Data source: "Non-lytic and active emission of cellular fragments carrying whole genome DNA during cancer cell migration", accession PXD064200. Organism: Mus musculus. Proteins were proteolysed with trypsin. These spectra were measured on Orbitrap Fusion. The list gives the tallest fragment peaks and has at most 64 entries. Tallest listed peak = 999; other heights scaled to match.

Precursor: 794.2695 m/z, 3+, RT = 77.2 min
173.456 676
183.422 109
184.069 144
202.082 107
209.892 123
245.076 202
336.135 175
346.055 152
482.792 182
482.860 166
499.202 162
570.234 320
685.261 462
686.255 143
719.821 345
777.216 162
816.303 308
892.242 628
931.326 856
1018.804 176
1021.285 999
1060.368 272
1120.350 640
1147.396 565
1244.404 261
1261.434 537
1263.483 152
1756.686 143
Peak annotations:
* 336.14 = y2 +C(+58.01)R
* 499.20 = y3 +Y
* 570.23 = y4 +A
* 685.26 = y5 +D
* 816.30 = y6 +M
* 931.33 = y7 +D
* 1060.37 = y8 +E
* 1147.40 = y9 +S
* 1261.43 = y10 +N
* 777.22 = b6
* 892.24 = b7 +D
* 1021.29 = b8 +E
* 1120.35 = b9 +V
* 1244.40 = y10-17
* 184.07 = NS-18 internal
* 202.08 = NS internal
* 245.08 = DE internal
Interpretation: HC(+58.01)EC(+58.01)STDEVNSEDMDAYC(+58.01)R
ID confidence: 0.99
Other contenders: nothing close
Molecular formula: C90H133N25O43S4
Calculated monoisotopic mass: 2379.7872 Da
Error: -0.2 ppm
Backbone bonds with an ion: 12 of 18
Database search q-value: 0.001
From protein: Integrin beta-1 (Itgb1, P09055)
Taxon: Mus musculus